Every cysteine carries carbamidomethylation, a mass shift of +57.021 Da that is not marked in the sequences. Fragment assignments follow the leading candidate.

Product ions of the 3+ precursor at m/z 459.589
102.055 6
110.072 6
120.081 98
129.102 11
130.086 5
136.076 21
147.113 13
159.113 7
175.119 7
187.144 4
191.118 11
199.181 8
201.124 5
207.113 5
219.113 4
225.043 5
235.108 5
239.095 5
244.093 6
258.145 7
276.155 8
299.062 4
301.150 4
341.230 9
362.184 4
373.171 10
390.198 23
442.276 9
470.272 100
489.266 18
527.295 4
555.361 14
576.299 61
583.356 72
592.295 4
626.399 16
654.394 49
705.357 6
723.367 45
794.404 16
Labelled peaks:
y1 +K 147.11
y2 +E 276.16
y3 +N 390.20
y4 +V 489.27
y5 +S 576.30
y6 +F 723.37
y6++ 362.18
y7 +A 794.40
b3 +RLA 341.23
b4 +E 470.27
b5 +I 583.36
b6 +A 654.39
y1-H2O 129.10
y1-NH3 130.09
y2-H2O 258.15
y3-NH3 373.17
y6-H2O 705.36
a4 442.28
a5 555.36
a6 626.40
AF-CO internal 191.12
FS-CO internal 207.11
AF internal 219.11
FS internal 235.11
NE internal 244.09
SVN internal 301.15
E immonium 102.06
F immonium 120.08
Proposed sequence: RLAEIAFSVNEK
Assignment confidence: confident, 99%
PTMs: none | Calculated monoisotopic mass: 1375.7460 Da | Matched intensity: 89% | Observed mass: 1375.745 Da | Residues whose order the peaks leave open: R1-A3

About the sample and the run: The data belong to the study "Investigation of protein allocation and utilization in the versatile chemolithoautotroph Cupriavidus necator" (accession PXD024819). This sample is of Cupriavidus necator H16 origin. Sample details: strain: H16 (DSM 428); genome: GCA_000009285.2; material: whole cells; setting: chemostat steady state; medium: minimal medium, ammonium limitation (fructose carbon source); dilution rate: 0.25 per hour. Protease for the digest: trypsin. Data were collected with HCD fragmentation on Q Exactive HF.